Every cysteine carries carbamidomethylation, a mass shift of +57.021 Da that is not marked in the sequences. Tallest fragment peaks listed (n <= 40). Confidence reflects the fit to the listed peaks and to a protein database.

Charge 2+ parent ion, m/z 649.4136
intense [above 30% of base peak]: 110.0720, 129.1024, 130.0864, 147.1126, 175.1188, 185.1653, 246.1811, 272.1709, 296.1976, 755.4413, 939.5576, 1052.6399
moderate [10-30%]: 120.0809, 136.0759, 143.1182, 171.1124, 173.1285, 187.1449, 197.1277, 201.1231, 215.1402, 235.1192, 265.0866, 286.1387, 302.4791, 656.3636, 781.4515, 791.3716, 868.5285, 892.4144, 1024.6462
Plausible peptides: {"RLTGVEVIAIVK": "secure"}
Error: -0.2 ppm
Share of listed intensity explained: 49%
Bond coverage: 6 of 11
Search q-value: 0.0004
Stretches of unproven order: R1-E6
Peak identities: 129.1024 (y1-H2O), 130.0864 (y1-NH3), 147.1126 (y1), 246.1811 (y2), 286.1387 (int. GVE), 656.3636 (b6), 755.4413 (b7), 868.5285 (b8), 939.5576 (b9), 1024.6462 (a10), 1052.6399 (b10)

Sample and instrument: Organism of origin: Microbacterium sp. The sample: strain: HG3. Proteins were digested with trypsin. Instrument | Q Exactive HF.